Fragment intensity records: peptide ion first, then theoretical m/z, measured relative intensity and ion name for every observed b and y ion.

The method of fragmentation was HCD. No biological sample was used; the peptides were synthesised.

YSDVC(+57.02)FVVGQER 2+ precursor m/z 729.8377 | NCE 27
175.119 5 y1
251.103 11 b2
304.162 6 y2
366.130 47 b3
432.220 5 y3
465.198 13 b4
489.242 58 y4
497.742 6 y8^2
547.277 2 y9^2
588.310 54 y5
625.229 6 b5
687.378 41 y6
772.297 7 b6
834.447 56 y7
871.365 8 b7
970.434 3 b8
994.477 100 y8
1027.455 1 b9
1093.546 16 y9
1208.573 19 y10
1295.605 9 y11

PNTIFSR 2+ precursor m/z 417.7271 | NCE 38
175.119 100 y1
212.103 27 b2
262.151 13 y2
313.151 19 b3
409.219 43 y3
522.303 27 y4
623.351 50 y5
737.394 52 y6

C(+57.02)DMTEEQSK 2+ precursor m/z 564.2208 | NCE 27
147.113 17 y1
234.145 22 y2
276.065 100 b2
362.203 12 y3
407.105 14 b3
426.692 12 y7^2
491.246 25 y4
508.153 6 b4
620.289 52 y5
721.336 90 y6
852.377 92 y7

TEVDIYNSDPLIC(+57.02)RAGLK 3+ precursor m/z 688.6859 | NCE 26
147.113 1 y1
231.098 67 b2
317.218 1 y3
330.166 10 b3
445.193 13 b4
514.308 18 y9^2
544.357 1 y5
558.277 5 b5
571.821 2 y10^2
615.337 6 y11^2
672.359 19 y12^2
704.387 4 y6
721.340 1 b6
753.890 68 y13^2
810.432 22 y14^2
817.471 1 y7
867.946 76 y15^2
917.480 100 y16^2
982.001 3 y17^2
1027.608 19 y9
1037.442 1 b9
1142.635 2 y10
1229.667 2 y11
1343.710 1 y12

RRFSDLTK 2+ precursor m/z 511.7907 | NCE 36
147.113 21 y1
248.160 12 y2
274.159 1 b4^2
313.210 2 b2
331.672 100 b5^2
361.245 9 y3
388.214 9 b6^2
438.738 12 b7^2
476.271 1 y4
547.310 1 b4
662.337 8 b5
710.372 1 y6
775.421 4 b6